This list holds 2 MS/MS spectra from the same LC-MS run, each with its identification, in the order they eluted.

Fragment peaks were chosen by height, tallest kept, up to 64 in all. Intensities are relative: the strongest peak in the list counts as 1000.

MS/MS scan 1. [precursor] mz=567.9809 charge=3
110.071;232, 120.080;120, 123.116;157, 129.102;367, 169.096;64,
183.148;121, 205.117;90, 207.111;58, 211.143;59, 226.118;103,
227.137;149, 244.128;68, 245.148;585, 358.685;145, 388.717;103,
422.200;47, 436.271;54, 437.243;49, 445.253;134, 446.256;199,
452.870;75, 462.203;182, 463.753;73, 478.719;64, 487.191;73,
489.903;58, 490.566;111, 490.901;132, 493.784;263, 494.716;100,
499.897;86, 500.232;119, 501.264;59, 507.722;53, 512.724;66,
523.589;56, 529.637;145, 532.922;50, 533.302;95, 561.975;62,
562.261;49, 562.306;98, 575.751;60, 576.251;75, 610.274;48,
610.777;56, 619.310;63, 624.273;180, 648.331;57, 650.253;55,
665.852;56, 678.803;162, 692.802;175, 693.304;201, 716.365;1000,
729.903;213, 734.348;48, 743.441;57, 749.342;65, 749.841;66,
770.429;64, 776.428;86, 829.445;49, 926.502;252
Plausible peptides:
#1 DKKEFKPLPGRTAASG - 99%
Modifications: none
Source protein: Cytoskeleton-associated protein 5 (CKAP5, Q14008)
Order taken from the database: G10-A14, S15-G16
Ions assigned:
110.071;232 unassigned, 120.080;120 immonium F, 123.116;157 unassigned, 129.102;367 unassigned, 169.096;64 unassigned,
183.148;121 unassigned, 205.117;90 unassigned, 207.111;58 unassigned, 211.143;59 unassigned, 226.118;103 b2-H2O,
227.137;149 unassigned, 244.128;68 b2, 245.148;585 unassigned, 358.685;145 y8(2+), 388.717;103 b6(2+),
422.200;47 unassigned, 436.271;54 unassigned, 437.243;49 b7(2+), 445.253;134 unassigned, 446.256;199 unassigned,
452.870;75 unassigned, 462.203;182 unassigned, 463.753;73 y10(2+), 478.719;64 unassigned, 487.191;73 unassigned,
489.903;58 unassigned, 490.566;111 unassigned, 490.901;132 unassigned, 493.784;263 b8(2+), 494.716;100 unassigned,
499.897;86 unassigned, 500.232;119 unassigned, 501.264;59 b4, 507.722;53 unassigned, 512.724;66 unassigned,
523.589;56 unassigned, 529.637;145 y15(3+), 532.922;50 unassigned, 533.302;95 b9-H2O(2+), 561.975;62 p-H2O(3+),
562.261;49 unassigned, 562.306;98 p-H2O(3+) isotope, 575.751;60 unassigned, 576.251;75 unassigned, 610.274;48 unassigned,
610.777;56 unassigned, 619.310;63 y7, 624.273;180 unassigned, 648.331;57 b5, 650.253;55 unassigned,
665.852;56 y13(2+), 678.803;162 unassigned, 692.802;175 unassigned, 693.304;201 unassigned, 716.365;1000 y8,
729.903;213 y14(2+), 734.348;48 unassigned, 743.441;57 unassigned, 749.342;65 unassigned, 749.841;66 unassigned,
770.429;64 b14(2+), 776.428;86 b6, 829.445;49 y9, 926.502;252 y10

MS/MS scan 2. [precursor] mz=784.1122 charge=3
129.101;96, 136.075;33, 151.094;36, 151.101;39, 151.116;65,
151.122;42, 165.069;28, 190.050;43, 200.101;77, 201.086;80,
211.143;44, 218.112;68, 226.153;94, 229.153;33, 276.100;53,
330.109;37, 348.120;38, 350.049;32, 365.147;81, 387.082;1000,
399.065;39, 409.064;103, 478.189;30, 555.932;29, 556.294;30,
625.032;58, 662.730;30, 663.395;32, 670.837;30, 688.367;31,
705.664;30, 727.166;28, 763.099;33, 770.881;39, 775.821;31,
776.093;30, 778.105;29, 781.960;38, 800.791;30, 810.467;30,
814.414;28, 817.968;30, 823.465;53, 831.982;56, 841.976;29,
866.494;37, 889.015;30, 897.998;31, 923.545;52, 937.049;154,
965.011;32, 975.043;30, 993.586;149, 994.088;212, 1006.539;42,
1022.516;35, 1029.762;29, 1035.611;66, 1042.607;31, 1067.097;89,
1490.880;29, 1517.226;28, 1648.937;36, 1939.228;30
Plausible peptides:
#1 LPKPPKPVSKMRMATPLLM(+15.99)QA - 90%
Modifications: oxidation on M19
Source protein: HLA class II histocompatibility antigen gamma chain (CD74, P04233)
Order taken from the database: L1-P2, P4-M13, A14-T15, P16-L17, Q20-A21
Ions assigned:
129.101;96 unassigned, 136.075;33 unassigned, 151.094;36 unassigned, 151.101;39 unassigned, 151.116;65 unassigned,
151.122;42 unassigned, 165.069;28 unassigned, 190.050;43 unassigned, 200.101;77 y2-H2O, 201.086;80 y2-NH3,
211.143;44 b2, 218.112;68 y2, 226.153;94 unassigned, 229.153;33 unassigned, 276.100;53 unassigned,
330.109;37 unassigned, 348.120;38 y3-NH3, 350.049;32 unassigned, 365.147;81 y3, 387.082;1000 unassigned,
399.065;39 unassigned, 409.064;103 unassigned, 478.189;30 unassigned, 555.932;29 unassigned, 556.294;30 unassigned,
625.032;58 unassigned, 662.730;30 unassigned, 663.395;32 unassigned, 670.837;30 unassigned, 688.367;31 y6,
705.664;30 unassigned, 727.166;28 unassigned, 763.099;33 unassigned, 770.881;39 unassigned, 775.821;31 unassigned,
776.093;30 unassigned, 778.105;29 p-H2O(3+), 781.960;38 unassigned, 800.791;30 unassigned, 810.467;30 unassigned,
814.414;28 unassigned, 817.968;30 unassigned, 823.465;53 b15-NH3(2+), 831.982;56 b15(2+), 841.976;29 unassigned,
866.494;37 unassigned, 889.015;30 unassigned, 897.998;31 unassigned, 923.545;52 unassigned, 937.049;154 b17(2+),
965.011;32 unassigned, 975.043;30 unassigned, 993.586;149 b18(2+), 994.088;212 b18(2+) isotope, 1006.539;42 y18(2+),
1022.516;35 unassigned, 1029.762;29 unassigned, 1035.611;66 unassigned, 1042.607;31 unassigned, 1067.097;89 b19(2+),
1490.880;29 b13, 1517.226;28 unassigned, 1648.937;36 unassigned, 1939.228;30 unassigned

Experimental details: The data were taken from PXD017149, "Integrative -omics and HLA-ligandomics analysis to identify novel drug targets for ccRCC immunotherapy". The sample material stems from Homo sapiens. HLA ligandomics of clear cell renal cell carcinoma tumors, paired non-tumor kidney tissue and benign tissues was used to find tumor-exclusive HLA-presented peptides. These were intersected with ccRCC-enriched pathway genes from transcriptomics to propose immunotherapy targets. The peptides were not produced by a protease digestion step. The instrument in this experiment was LTQ Orbitrap; ions were fragmented by HCD.